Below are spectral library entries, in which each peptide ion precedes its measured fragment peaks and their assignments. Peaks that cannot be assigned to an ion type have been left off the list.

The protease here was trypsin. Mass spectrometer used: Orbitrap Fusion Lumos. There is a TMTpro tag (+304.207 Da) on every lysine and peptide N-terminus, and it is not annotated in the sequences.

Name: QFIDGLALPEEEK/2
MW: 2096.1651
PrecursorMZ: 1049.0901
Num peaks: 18
305.215 177 tag ion
405.278 79 a1
433.272 743 b1
451.320 299 y1
552.346 138 a2
580.340 589 b2
665.432 111 a3
693.424 279 b3
709.405 101 y3
808.451 752 b4
865.470 512 b5
935.497 965 y5
950.559 356 a6
978.555 999 b6
1119.618 89 y7
1162.680 215 b8
1289.723 209 y9
1404.763 109 y10
Confidence: very strong, 99%

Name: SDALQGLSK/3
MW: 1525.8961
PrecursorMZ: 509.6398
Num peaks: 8
305.214 120 tag ion
451.319 999 y1
538.352 634 y2
578.310 957 b3
663.399 81 a4
691.393 375 b4
708.460 179 y4
876.474 135 b6
Confidence: very strong, 99%

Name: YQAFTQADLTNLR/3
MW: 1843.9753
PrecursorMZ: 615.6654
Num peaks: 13
120.081 522 Imm-F
305.214 381 tag ion
402.245 118 y3
468.277 302 b1
503.293 183 y4
596.335 610 b2
667.373 999 b3
731.401 442 y6
802.438 602 y7
814.443 222 b4
913.475 207 y8-NH3
930.498 361 y8
1031.548 268 y9
Confidence: very strong, 99%